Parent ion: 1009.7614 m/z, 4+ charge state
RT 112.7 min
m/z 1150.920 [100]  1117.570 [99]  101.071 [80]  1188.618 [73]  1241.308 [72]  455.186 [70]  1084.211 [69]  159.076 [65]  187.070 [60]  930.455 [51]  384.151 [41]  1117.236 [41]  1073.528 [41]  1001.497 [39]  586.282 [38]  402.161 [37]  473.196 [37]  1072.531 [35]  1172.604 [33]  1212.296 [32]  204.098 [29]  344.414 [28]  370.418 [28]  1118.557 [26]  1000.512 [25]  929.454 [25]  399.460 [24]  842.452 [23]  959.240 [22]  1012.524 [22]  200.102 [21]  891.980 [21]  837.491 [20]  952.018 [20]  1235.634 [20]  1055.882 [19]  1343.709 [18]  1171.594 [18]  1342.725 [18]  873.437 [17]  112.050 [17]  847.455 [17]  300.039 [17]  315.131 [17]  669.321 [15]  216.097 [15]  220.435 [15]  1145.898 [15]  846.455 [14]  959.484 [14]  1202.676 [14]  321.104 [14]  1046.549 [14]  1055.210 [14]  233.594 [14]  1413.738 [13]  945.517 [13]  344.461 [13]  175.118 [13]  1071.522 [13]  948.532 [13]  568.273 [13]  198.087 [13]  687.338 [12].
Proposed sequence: DAQSALTVSETTFGRDFNEALVHQVVVAYAAGARQGTR
Posterior probability: 0.90
Modified residues: none
Calculated mass: 4035.0199 Da
Error: -0.8 ppm
Cleavages seen: 12 of 37
Residues the ladder does not order: D1-A2, E10-A20, H23-T37
Ions assigned: 101.071 (imm. Q), 159.076 (a2+), 175.118 (y1+), 187.070 (b2+), 198.087 (int QS-H2O), 200.102 (int AQ), 216.097 (int QS), 315.131 (b3+), 384.151 (b4-H2O+), 402.161 (b4+), 455.186 (b5-H2O+), 473.196 (b5+), 568.273 (b6-H2O+), 586.282 (b6+), 669.321 (b7-H2O+), 687.338 (b7+), 842.452 (y16++), 873.437 (b9+), 891.980 (y17++), 948.532 (y18++), 1055.210 (y29+++), 1084.211 (y30+++), 1117.236 (y31+++), 1117.570 (y31+++ isotope), 1150.920 (y32+++), 1188.618 (y33+++), 1212.296 (y34+++), 1241.308 (y35+++)

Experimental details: Digestion enzyme: trypsin. The mass spectrometer used for acquisition was Q Exactive.